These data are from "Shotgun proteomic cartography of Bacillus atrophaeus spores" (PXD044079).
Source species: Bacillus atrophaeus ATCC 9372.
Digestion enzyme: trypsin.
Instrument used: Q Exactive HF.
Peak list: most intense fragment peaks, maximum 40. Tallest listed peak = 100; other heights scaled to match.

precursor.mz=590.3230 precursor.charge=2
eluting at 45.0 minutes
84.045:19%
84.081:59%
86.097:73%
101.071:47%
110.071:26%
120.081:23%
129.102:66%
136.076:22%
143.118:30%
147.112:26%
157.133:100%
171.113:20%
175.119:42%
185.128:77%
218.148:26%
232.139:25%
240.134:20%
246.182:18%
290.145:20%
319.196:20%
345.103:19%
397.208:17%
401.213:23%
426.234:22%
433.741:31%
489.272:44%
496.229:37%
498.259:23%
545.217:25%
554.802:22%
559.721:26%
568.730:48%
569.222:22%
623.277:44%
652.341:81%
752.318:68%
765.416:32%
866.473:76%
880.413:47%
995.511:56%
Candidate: ALETLYKEGR - 0.99
Molecular formula: C52H86N14O17 | Calculated mass: 1178.6295 Da | Share of listed intensity explained: 52% | Bonds covered: 8 of 9 | Measured neutral mass: 1178.631 Da | Residues whose order the peaks leave open: K7-E8
Fragment assignments:
84.045:19% <E-H2O immonium>
84.081:59% <K-NH3 immonium>
86.097:73% <L/I immonium>
101.071:47% <n/a>
110.071:26% <n/a>
120.081:23% <n/a>
129.102:66% <n/a>
136.076:22% <Y immonium>
143.118:30% <n/a>
147.112:26% <n/a>
157.133:100% <a(2)>
171.113:20% <n/a>
175.119:42% <y(1)>
185.128:77% <b(2)>
218.148:26% <n/a>
232.139:25% <y(2)>
240.134:20% <n/a>
246.182:18% <n/a>
290.145:20% <n/a>
319.196:20% <n/a>
345.103:19% <n/a>
397.208:17% <b(4)-H2O>
401.213:23% <n/a>
426.234:22% <n/a>
433.741:31% <y(7)^2>
489.272:44% <y(4)>
496.229:37% <n/a>
498.259:23% <y(8)^2>
545.217:25% <n/a>
554.802:22% <y(9)^2>
559.721:26% <n/a>
568.730:48% <n/a>
569.222:22% <n/a>
623.277:44% <n/a>
652.341:81% <y(5)>
752.318:68% <n/a>
765.416:32% <y(6)>
866.473:76% <y(7)>
880.413:47% <n/a>
995.511:56% <y(8)>